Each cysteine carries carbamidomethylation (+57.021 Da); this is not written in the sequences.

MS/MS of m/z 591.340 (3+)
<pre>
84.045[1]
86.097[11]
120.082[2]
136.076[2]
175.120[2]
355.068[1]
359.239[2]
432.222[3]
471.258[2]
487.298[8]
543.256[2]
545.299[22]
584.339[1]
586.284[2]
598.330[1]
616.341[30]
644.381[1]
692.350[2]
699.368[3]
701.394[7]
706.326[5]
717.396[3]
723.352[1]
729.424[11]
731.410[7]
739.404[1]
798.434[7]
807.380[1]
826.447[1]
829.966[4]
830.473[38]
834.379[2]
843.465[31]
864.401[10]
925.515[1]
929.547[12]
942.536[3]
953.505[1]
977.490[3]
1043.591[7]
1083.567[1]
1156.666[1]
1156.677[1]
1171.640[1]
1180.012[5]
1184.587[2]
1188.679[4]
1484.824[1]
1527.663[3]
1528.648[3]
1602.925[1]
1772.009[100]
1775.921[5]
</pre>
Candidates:
1. IGDGKIFVVNLEQAIR: confident, 99%
Mods: none | Elemental formula: C80H134N22O23 | Explained intensity: 74% | Species: Pseudomonas fluorescens | Precursor neutral mass: 1770.998 Da
Identified fragments:
<pre>
84.045[1] "imm(E-H2O)"
86.097[11] "imm(L/I)"
120.082[2] "imm(F)"
136.076[2] "unassigned"
175.120[2] "y1"
355.068[1] "unassigned"
359.239[2] "y3"
432.222[3] "unassigned"
471.258[2] "b5"
487.298[8] "y4"
543.256[2] "unassigned"
545.299[22] "unassigned"
584.339[1] "b6"
586.284[2] "unassigned"
598.330[1] "y5-H2O"
616.341[30] "y5"
644.381[1] "unassigned"
692.350[2] "unassigned"
699.368[3] "unassigned"
701.394[7] "unassigned"
706.326[5] "unassigned"
717.396[3] "unassigned"
723.352[1] "unassigned"
729.424[11] "y6"
731.410[7] "b7"
739.404[1] "unassigned"
798.434[7] "unassigned"
807.380[1] "unassigned"
826.447[1] "y7-NH3"
829.966[4] "y15²⁺"
830.473[38] "b8"
834.379[2] "unassigned"
843.465[31] "y7"
864.401[10] "unassigned"
925.515[1] "y8-NH3"
929.547[12] "b9"
942.536[3] "y8"
953.505[1] "unassigned"
977.490[3] "unassigned"
1043.591[7] "b10"
1083.567[1] "unassigned"
1156.666[1] "unassigned"
1156.677[1] "b11"
1171.640[1] "y10-NH3"
1180.012[5] "unassigned"
1184.587[2] "unassigned"
1188.679[4] "y10"
1484.824[1] "b14"
1527.663[3] "unassigned"
1528.648[3] "unassigned"
1602.925[1] "unassigned"
1772.009[100] "parent"
1775.921[5] "unassigned"
</pre>

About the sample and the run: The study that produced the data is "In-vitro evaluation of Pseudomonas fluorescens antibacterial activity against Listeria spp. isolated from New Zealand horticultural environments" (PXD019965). Origin (species): Pseudomonas fluorescens. The sample: material: cells; medium: BHI broth; time: 24 h growth; extract: whole-cell lysate, tryptic digest. The sample was digested using trypsin. Mass spectrometer used: TripleTOF 6600.